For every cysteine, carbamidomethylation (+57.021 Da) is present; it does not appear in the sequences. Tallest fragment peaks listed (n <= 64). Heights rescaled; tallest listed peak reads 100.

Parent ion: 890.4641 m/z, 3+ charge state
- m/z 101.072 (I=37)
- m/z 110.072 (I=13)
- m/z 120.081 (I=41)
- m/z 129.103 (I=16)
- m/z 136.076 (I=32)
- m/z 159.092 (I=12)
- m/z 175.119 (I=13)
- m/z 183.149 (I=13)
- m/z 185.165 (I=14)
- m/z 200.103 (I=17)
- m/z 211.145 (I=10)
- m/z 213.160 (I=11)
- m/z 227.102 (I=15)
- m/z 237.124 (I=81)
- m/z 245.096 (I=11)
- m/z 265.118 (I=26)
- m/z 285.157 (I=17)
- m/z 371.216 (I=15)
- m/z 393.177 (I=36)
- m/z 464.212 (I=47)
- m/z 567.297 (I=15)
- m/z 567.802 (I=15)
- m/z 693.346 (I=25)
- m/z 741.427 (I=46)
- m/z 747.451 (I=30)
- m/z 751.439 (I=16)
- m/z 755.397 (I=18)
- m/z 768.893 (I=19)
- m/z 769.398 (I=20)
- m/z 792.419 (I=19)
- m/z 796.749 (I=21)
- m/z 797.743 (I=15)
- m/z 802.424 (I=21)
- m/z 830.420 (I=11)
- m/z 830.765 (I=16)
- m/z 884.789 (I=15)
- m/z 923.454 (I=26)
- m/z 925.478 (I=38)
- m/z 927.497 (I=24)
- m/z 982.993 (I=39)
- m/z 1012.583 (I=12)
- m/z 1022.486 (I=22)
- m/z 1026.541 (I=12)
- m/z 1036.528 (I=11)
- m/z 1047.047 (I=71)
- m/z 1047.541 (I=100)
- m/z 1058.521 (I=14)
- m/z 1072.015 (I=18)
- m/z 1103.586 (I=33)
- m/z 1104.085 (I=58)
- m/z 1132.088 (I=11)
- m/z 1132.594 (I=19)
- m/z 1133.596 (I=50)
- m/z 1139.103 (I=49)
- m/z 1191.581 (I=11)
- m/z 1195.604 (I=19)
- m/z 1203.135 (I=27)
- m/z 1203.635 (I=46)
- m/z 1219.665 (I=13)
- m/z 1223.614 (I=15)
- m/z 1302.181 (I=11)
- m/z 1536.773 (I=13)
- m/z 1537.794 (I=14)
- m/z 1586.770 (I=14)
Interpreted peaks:
imm. Q 101.07
imm. F 120.08
imm. Y 136.08
imm. W 159.09
y1 175.12
LP-CO internal 183.15
QA internal 200.10
LP internal 211.15
a2 237.12
b2 265.12
b3 393.18
b4 464.21
y9^2+ 567.30
y9^2+ M+1 567.80
y5 693.35
b13^2+ 768.89
b13^2+ M+1 769.40
y6 792.42
y20^3+ 802.42
parent-NH3^3+ 884.79
y7 923.45
y15^2+ 925.48
y16^2+ 982.99
y8 1036.53
y17^2+ 1047.05
y17^2+ M+1 1047.54
y18^2+ 1103.59
y18^2+ M+1 1104.09
y9 1133.60
y19^2+ 1139.10
y20^2+ 1203.14
y20^2+ M+1 1203.64
b13 1536.77
Sequence: TYQAIKDFNREGLPLMVFANWR (high)
Mods: none; Chemical formula: C123H185N33O32S; Mass error: +4.5 ppm; Explained intensity: 68%; Cleavages seen: 12 of 21; Species: Homo sapiens

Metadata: Sample origin: Homo sapiens. Recorded for this sample: extract: whole proteome; method: triplex SILAC (light/medium/heavy), basic reversed-phase fractionation, Q Exactive; silac mix: light DMSO, medium lenalidomide 1 uM, heavy lenalidomide 10 uM; fraction: 10. Proteolysis: trypsin. Which fragmentation method? HCD.